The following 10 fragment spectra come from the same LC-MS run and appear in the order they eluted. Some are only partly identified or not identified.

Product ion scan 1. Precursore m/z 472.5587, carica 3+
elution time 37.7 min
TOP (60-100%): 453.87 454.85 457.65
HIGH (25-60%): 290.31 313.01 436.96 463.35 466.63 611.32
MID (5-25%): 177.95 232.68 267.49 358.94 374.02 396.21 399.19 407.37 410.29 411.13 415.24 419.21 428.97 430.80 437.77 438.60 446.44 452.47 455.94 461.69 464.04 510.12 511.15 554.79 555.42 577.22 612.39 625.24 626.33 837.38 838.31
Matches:
- (+57.02)-HLRDPDDYTAR (confidence 90%)
Elemental formula: C59H90N20O21
Theoretical neutral mass: 1414.6589 Da
Observed mass: 1414.654 Da
Residues whose order the peaks leave open: P5-D6, Y8-R11
Fragment matches: 232.68 -> b(3)^2+; 290.31 -> b(4)^2+; 313.01 -> y(5)^2+; 396.21 -> b(6)^2+; 410.29 -> y(7)-H2O^2+; 419.21 -> y(7)^2+; 453.87 -> b(7)^2+; 464.04 -> b(3); 466.63 -> precursor-H2O^3+; 510.12 -> y(4); 511.15 -> y(4) isotope; 554.79 -> y(9)^2+; 611.32 -> y(10)^2+; 625.24 -> y(5); 626.33 -> y(5) isotope; 837.38 -> y(7)

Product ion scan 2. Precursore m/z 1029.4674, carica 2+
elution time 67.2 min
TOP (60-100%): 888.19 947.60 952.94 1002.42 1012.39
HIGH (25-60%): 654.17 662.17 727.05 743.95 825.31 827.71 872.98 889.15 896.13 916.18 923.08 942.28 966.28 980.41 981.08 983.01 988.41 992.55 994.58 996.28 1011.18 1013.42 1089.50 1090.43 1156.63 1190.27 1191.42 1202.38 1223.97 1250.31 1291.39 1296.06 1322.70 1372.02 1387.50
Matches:
- SSYSSAIATTSNSFSN(+0.98)SFAK (confidence 75%)
- SSYSSAIATTSN(+0.98)SFSNSFAK (confidence 5%)
- something else (confidence 20%)
Observed mass: 2056.920 Da
Fragment matches, taking the likeliest candidate: 654.17 -> y(6); 888.19 -> y(8); 889.15 -> y(8) isotope; 942.28 -> y(18)^2+; 1002.42 -> y(9); 1089.50 -> y(10); 1090.43 -> y(10) isotope; 1190.27 -> y(11); 1291.39 -> y(12)

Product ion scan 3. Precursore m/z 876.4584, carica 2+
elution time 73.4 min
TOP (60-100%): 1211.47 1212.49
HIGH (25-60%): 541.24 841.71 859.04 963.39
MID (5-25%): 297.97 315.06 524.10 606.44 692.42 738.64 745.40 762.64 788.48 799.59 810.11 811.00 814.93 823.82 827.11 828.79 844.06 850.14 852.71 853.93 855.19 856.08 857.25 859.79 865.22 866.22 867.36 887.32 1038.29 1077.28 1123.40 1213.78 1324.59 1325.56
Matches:
- (+57.02)-C(+57.02)PILPNIGNNPVTASK (confidence 35%)
- something else (confidence 65%)
Observed mass: 1750.902 Da
Fragment matches: 315.06 -> b(2); 541.24 -> b(4); 606.44 -> y(12)^2+; 865.22 -> b(7); 866.22 -> b(7) isotope; 867.36 -> precursor-H2O^2+; 887.32 -> y(9); 1211.47 -> y(12); 1212.49 -> y(12) isotope; 1324.59 -> y(13); 1325.56 -> y(13) isotope

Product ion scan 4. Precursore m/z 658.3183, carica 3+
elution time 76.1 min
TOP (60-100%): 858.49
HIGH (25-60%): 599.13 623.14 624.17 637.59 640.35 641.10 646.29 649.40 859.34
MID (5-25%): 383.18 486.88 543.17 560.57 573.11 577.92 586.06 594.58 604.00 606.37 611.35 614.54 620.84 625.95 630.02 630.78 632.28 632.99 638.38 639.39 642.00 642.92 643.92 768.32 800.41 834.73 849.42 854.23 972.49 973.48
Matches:
- (+57.02)-SLDAADDKVFAGSGFIM(+15.99)R (confidence 35%)
- something else (confidence 65%)
Observed mass: 1971.933 Da
Fragment matches: 560.57 -> b(10)^2+; 630.02 -> b(6); 854.23 -> y(8); 858.49 -> y(16)^2+; 972.49 -> b(9)

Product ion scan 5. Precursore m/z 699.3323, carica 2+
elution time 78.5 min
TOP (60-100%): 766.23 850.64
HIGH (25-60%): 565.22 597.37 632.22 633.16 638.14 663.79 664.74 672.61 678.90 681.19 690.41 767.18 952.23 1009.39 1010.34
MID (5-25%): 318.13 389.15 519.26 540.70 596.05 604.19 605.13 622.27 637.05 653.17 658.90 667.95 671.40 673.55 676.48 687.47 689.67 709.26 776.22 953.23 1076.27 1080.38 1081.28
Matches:
- GFIAGWGSGN(+0.98)QFR (confidence 55%)
- GFIAGWGSGNQ(+0.98)FR (confidence 40%)
Observed mass: 1396.650 Da
Fragment matches, taking the likeliest candidate: 318.13 -> b(3); 389.15 -> b(4); 540.70 -> y(10)^2+; 565.22 -> y(4); 597.37 -> y(11)^2+; 604.19 -> y(5)-H2O; 622.27 -> y(5); 632.22 -> b(6); 690.41 -> precursor-H2O^2+; 709.26 -> y(6); 766.23 -> y(7); 767.18 -> y(7) isotope; 776.22 -> b(8); 952.23 -> y(8); 953.23 -> y(8) isotope; 1009.39 -> y(9); 1076.27 -> b(11); 1080.38 -> y(10); 1081.28 -> y(10) isotope

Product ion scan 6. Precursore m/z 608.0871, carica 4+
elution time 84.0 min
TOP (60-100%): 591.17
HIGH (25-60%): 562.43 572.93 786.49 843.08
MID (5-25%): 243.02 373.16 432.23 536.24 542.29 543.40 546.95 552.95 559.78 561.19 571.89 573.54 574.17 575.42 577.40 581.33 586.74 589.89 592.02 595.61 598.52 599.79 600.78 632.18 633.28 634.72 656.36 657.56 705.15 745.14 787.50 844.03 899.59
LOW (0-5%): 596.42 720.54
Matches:
- (+57.02)-KKVDVLSEELLPYIIAEQER (confidence 30%)
- something else (confidence 70%)
Observed mass: 2428.319 Da
Fragment matches: 373.16 -> y(6)^2+; 432.23 -> y(3); 559.78 -> y(9)^2+; 561.19 -> y(4); 562.43 -> b(14)^3+; 591.17 -> b(10)-H2O^2+ or b(10)-NH3^2+; 599.79 -> b(10)^2+; 632.18 -> y(5); 656.36 -> b(11)^2+; 705.15 -> b(12)^2+; 745.14 -> y(6); 786.49 -> b(13)^2+; 843.08 -> b(14)^2+; 899.59 -> b(15)^2+

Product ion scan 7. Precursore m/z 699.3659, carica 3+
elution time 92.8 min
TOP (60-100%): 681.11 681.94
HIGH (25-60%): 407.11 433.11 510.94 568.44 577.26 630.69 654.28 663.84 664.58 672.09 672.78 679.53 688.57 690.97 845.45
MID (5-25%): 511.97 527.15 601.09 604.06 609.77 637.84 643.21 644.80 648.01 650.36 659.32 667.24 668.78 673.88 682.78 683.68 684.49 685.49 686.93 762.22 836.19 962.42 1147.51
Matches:
- (+57.02)-DKILATYVWIDGSGITMR (confidence 85%)
- something else (confidence 15%)
Elemental formula: C94H150N24O28S
Theoretical neutral mass: 2095.0772 Da
Observed mass: 2095.076 Da
Residues whose order the peaks leave open: K2-L4, A5-V8, G12-S13, G14-I15, T16-R18
Fragment matches: 407.11 -> y(3); 527.15 -> b(4); 568.44 -> y(10)^2+; 577.26 -> y(5); 630.69 -> b(10)^2+; 679.53 -> b(11)-H2O^2+; 688.57 -> b(11)^2+; 845.45 -> b(15)^2+; 962.42 -> y(17)^2+; 1147.51 -> b(9)

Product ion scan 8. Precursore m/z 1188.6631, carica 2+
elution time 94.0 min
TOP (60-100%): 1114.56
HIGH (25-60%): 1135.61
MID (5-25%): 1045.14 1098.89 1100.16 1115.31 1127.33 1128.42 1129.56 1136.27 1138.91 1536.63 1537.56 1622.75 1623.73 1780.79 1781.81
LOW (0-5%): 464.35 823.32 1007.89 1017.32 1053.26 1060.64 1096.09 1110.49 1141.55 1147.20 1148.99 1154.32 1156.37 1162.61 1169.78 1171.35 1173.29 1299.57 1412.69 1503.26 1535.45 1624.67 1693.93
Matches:
- LSAPIISAPIITAPAYSTANLYK picked at isotope +1 (confidence 85%)
- something else (confidence 15%)
Elemental formula: C111H179N25O32
Theoretical neutral mass: 2374.3148 Da
Observed mass: 2375.312 Da (M+1 peak)
Residues whose order the peaks leave open: L1-I6, P9-I10, T12-A13, P14-K23
Fragment matches: 464.35 -> b(5)-H2O; 1110.49 -> y(10)-NH3; 1127.33 -> y(10); 1128.42 -> y(10) isotope; 1299.57 -> y(12); 1412.69 -> y(13); 1622.75 -> y(15); 1623.73 -> y(15) isotope; 1693.93 -> y(16); 1780.79 -> y(17); 1781.81 -> y(17) isotope

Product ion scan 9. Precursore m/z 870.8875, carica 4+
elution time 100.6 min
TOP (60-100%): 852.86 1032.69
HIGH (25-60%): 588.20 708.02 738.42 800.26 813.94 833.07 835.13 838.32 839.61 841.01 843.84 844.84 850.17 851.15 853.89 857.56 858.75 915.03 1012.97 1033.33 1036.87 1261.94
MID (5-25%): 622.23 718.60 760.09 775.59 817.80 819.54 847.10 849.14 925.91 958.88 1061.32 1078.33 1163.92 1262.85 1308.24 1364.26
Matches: unassigned
Observed mass: 3479.521 Da

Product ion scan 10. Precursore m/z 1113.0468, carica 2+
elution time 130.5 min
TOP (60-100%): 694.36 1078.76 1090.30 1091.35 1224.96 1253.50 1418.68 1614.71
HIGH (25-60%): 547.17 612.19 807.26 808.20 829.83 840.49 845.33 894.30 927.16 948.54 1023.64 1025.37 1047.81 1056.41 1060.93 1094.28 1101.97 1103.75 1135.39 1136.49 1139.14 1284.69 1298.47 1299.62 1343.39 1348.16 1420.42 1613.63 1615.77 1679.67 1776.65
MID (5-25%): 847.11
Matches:
- (+57.02)-NVYLFISQLYSDIYNMGK (confidence 75%)
- something else (confidence 25%)
Observed mass: 2224.079 Da
Fragment matches: 547.17 -> b(4); 612.19 -> y(5); 694.36 -> b(5); 807.26 -> b(6); 894.30 -> b(7); 927.16 -> y(8); 1090.30 -> y(9); 1103.75 -> precursor-H2O^2+; 1135.39 -> b(9); 1298.47 -> b(10); 1299.62 -> b(10) isotope; 1418.68 -> y(12); 1613.63 -> b(13); 1776.65 -> b(14)

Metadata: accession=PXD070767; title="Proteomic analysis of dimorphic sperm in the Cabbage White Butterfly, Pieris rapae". This sample is of Pieris rapae rapae origin. Experimental condition: health: wild-caught adult male. Digestion of the proteins employed trypsin. Run on Orbitrap Fusion Lumos, fragmented with CID. MS2 resolution: low (0.5 m/z tolerance).